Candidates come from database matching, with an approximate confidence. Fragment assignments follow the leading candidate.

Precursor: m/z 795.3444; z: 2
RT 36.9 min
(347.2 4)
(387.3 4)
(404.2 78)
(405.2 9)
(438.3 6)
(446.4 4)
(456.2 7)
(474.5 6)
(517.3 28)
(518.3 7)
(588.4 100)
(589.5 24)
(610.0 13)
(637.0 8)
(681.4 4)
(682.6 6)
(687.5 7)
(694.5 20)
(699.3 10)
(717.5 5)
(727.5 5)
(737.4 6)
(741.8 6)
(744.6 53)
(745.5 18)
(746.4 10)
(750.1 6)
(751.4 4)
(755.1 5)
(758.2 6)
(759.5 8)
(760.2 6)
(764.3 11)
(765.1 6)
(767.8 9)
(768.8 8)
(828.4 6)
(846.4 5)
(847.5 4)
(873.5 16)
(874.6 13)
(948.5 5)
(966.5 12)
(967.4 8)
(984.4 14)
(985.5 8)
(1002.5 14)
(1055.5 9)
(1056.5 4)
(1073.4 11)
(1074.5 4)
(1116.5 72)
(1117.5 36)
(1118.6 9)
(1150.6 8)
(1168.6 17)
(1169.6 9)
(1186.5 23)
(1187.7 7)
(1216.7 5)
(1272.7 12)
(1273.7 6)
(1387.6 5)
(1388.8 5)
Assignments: 404.2: y(4); 517.3: y(5); 588.4: y(6); 687.5: y(7); 744.6: y(8); 873.5: y(9); 1116.5: y(10); 1272.7: y(12); 637.0: y(12)^2+; 694.5: y(13)^2+; 846.4: b(7); 1002.5: b(9); 1073.4: b(10); 1186.5: b(11); 387.3: y(4)-NH3; 727.5: y(8)-NH3; 456.2: b(5)-H2O; 699.3: b(6)-H2O; 828.4: b(7)-H2O; 984.4: b(9)-H2O; 1055.5: b(10)-H2O; 1168.6: b(11)-H2O; 446.4: a(5); 405.2: y(4) isotope; 518.3: y(5) isotope; 589.5: y(6) isotope; 745.5: y(8) isotope; 985.5: b(9)-H2O isotope; 1056.5: b(10)-H2O isotope; 1074.5: b(10) isotope; 1117.5: y(10) isotope; 1169.6: b(11)-H2O isotope; 1187.7: b(11) isotope; 1273.7: y(12) isotope
Call: TTDGVY[Phospho]EGVAIGGDR [very high, 99%]
Modified residues: phosphorylation on Y6
Theoretical neutral mass: 1588.6770 Da
Protein: ATP-citrate synthase (ACLY, P53396)
Position in protein: 677-691

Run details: Derived from Homo sapiens. Sample conditions: strain: HEK293 SHP2 knockout; material: cells; genotype: SHP2 C459S/D425A substrate-trapping mutant; treatment: EGF; extract: global, PT66 phosphotyrosine antibody and PolyMAC enrichment. The peptides come from proteins digested with trypsin. Note that the data were acquired on LTQ Orbitrap Velos with CID fragmentation. MS2 resolution: low (0.5 m/z tolerance).